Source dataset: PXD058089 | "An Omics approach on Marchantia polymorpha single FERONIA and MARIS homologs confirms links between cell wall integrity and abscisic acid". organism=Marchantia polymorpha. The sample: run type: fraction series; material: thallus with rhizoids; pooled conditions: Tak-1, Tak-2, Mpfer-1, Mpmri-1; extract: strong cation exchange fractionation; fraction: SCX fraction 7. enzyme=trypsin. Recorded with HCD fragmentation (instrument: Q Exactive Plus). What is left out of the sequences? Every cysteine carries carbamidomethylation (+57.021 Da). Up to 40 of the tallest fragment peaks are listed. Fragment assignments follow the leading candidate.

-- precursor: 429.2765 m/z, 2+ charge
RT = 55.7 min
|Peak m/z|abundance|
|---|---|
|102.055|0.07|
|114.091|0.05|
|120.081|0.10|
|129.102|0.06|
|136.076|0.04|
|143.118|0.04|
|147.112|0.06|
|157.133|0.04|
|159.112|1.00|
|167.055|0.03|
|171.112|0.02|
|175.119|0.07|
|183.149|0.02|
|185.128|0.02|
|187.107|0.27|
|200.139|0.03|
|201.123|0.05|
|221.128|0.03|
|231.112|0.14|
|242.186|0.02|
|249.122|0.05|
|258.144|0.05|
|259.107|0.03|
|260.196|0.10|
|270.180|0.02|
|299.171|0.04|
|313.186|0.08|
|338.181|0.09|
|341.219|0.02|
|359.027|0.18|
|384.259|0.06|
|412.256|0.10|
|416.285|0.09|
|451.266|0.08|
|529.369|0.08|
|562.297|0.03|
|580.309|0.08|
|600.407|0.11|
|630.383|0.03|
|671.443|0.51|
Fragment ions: y1 147.112, y2 260.196, y4 416.285, y5 529.369, y6 600.407, y7 671.443, b2 187.107, b3 258.144, y1-H2O 129.102, y2-H2O 242.186, a2 159.112, internal VA-CO 143.118, internal AI-CO 157.133, internal VA 171.112, internal AI 185.128, internal IGV 270.180, internal AAIG 313.186, internal AIGV 341.219
Putative peptide: SVAAIGVLK
Posterior probability: 0.99
PTMs: none
Monoisotopic mass: 856.5382 Da
Backbone bonds with an ion: 6 of 8